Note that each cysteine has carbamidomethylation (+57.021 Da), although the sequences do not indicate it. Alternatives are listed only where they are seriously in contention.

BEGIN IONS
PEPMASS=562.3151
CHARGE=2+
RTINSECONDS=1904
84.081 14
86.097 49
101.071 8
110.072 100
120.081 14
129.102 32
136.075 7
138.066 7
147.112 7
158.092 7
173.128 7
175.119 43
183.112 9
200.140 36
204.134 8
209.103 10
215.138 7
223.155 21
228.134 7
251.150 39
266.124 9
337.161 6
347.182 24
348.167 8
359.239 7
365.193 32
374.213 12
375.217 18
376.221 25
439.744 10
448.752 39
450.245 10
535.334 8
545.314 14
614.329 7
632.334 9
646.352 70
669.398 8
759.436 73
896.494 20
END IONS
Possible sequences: {"NLHLTGEIAR": 0.50, "NLHLTGELAR": 0.50}
These differ only by I and L, which have the same mass.
Neutral mass: 1122.616 Da
Fragment annotation under the best match: L/I immonium at 86.097; H immonium at 110.072; y1-NH3 at 158.092; y1 at 175.119; a2 at 200.140; int LT at 215.138; int LH-CO at 223.155; b2 at 228.134; int LH at 251.150; b3-H2O at 347.182; b3-NH3 at 348.167; y3 at 359.239; b3 at 365.193; b8^2 at 439.744; y8^2 at 448.752; y6 at 646.352; y7 at 759.436; y8 at 896.494

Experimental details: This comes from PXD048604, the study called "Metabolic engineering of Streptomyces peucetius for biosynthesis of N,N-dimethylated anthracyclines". Species of origin: Streptomyces peucetius subsp. caesius. Digestion protease: trypsin. MS/MS on Q Exactive HF, fragmentation by HCD.